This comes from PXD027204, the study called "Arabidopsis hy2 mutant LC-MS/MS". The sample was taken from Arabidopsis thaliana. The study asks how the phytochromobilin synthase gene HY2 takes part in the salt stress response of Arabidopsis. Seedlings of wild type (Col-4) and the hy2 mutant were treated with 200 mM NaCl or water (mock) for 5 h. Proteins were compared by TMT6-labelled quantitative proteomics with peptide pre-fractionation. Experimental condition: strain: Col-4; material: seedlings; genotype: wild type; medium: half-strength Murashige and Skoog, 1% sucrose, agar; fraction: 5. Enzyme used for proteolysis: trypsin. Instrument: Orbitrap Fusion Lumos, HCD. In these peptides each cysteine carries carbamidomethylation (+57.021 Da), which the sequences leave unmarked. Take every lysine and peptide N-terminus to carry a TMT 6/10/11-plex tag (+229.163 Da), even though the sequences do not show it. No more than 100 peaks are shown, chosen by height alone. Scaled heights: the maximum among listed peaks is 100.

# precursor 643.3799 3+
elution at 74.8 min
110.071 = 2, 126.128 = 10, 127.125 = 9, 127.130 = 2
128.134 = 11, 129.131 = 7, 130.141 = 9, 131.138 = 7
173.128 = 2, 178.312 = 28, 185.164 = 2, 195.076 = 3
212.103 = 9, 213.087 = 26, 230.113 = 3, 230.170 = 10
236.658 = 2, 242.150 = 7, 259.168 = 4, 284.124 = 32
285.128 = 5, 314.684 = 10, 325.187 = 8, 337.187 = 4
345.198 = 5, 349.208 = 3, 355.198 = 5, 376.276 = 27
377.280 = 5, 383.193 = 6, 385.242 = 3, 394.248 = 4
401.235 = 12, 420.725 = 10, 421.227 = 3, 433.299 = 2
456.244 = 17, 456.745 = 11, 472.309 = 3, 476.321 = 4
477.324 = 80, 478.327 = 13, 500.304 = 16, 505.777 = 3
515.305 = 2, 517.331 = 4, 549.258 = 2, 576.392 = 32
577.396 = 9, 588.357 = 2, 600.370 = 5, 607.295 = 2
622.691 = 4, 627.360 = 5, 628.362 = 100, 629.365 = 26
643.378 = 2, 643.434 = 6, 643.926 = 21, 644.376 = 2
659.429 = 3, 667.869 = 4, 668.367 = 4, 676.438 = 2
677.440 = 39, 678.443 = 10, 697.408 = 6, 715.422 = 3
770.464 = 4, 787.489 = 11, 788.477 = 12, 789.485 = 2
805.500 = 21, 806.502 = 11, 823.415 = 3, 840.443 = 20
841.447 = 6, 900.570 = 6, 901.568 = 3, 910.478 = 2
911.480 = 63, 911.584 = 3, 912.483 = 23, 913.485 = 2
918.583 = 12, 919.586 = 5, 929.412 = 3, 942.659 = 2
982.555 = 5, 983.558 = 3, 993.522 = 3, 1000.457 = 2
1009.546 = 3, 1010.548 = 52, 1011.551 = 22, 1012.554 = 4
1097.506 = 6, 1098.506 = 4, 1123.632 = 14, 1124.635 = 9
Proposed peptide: GNVQPDAVLQTVTK
Match confidence: 99%
Not ruled out: n/a
Monoisotopic mass: 1927.1144 Da
Error: +1.8 ppm
Matched intensity: 80%
Backbone bonds with an ion: 11 of 13
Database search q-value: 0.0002
Fragment ions: 628.36 b(4), 477.32 y(2), 911.48 b(7), 1010.55 b(8), 677.44 y(4), 576.39 y(3), 284.12 int(PDA), 376.28 y(1), 213.09 int(PD), 629.37 b(4) isotope, 912.48 b(7) isotope, 1011.55 b(8) isotope, 805.50 y(5), 840.44 b(6), 500.30 b(3), 1123.63 b(9), 478.33 y(2) isotope, 918.58 y(6), 788.48 y(5)-NH3, 401.24 b(2), 128.13 reporter, 806.50 y(5) isotope, 787.49 y(5)-H2O, 678.44 y(4) isotope, 230.17 whole tag, 126.13 reporter, 130.14 reporter, 127.13 reporter, 1124.64 b(9) isotope, 577.40 y(3) isotope, 212.10 int(QT-H2O), 325.19 int(VQP), 129.13 reporter, 131.14 reporter, 242.15 int(LQ), 383.19 int(PDAV), 900.57 y(6)-H2O, 841.45 b(6) isotope, 919.59 y(6) isotope, 982.56 a(8), 377.28 y(1) isotope, 600.37 a(4), 285.13 int(PDA) isotope, 394.25 y(5)-H2O(2+), 1012.55 b(8) 2nd isotope, 823.42 b(6)-NH3, 659.43 y(4)-H2O, 472.31 a(3), 230.11 int(QT), 993.52 b(8)-NH3, 983.56 a(8) isotope, 901.57 y(6)-H2O isotope, 913.49 b(7) 2nd isotope, 643.38 prec(3+), 789.49 y(5)-NH3 isotope, 127.13 reporter